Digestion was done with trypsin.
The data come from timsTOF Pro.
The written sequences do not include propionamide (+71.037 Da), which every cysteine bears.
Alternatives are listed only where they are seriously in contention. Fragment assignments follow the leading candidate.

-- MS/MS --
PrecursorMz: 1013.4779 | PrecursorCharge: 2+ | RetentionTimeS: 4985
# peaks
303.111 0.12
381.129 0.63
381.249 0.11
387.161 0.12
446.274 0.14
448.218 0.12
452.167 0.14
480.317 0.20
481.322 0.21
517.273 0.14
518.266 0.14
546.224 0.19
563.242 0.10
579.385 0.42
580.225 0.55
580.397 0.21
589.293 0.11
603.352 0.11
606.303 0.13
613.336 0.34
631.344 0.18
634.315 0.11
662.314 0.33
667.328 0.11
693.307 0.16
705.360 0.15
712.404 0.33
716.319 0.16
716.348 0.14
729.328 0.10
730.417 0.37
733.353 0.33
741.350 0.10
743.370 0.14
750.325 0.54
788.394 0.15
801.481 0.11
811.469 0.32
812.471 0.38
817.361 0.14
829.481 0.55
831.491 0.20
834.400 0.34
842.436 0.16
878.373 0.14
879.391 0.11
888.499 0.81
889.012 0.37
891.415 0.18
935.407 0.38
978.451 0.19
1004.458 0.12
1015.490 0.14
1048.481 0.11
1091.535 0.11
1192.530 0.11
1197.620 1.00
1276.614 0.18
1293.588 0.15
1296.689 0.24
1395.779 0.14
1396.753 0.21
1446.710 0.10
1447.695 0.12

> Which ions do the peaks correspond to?
y_3 +CGM = 381.13 | y_4 +A = 452.17 | y_6 +GA = 580.23 | y_7 +L = 693.31 | y_8 +G = 750.33 | y_9 +Q = 878.37 | y_10 +G = 935.41 | y_11 +L = 1048.48 | y_13 +GS = 1192.53 | y_14 +T = 1293.59 | b_4 = 448.22 | b_5 +D = 563.24 | b_6 +V = 662.31 | b_7 +A = 733.35 | b_8 +T = 834.40 | b_9 +G = 891.42 | b_10 +S = 978.45 | b_11 +L = 1091.54 | b_13 +GQ = 1276.61 | b_15 +GL = 1446.71 | b_5-17 = 546.22 | b_7-17 = 716.32 | b_8-17 = 817.36 | a_6 = 634.32 | a_7 = 705.36 | precursor-18^2 = 1004.46 | internal ACG = 303.11

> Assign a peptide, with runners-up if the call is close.
* QAFTDVATGSLGQGLGAACGM	near certain, 98%

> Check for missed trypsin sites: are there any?
The peptide contains none.

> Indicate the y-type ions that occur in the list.
y3, y4, y6, y7, y8, y9, y10, y11, y13 and y14.

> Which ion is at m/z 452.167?
m/z 452.167 corresponds to y_4, i.e. the last 4 residues (ACGM), charge 1+.

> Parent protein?
Transketolase (TKT, P29401), residues 115 to 135.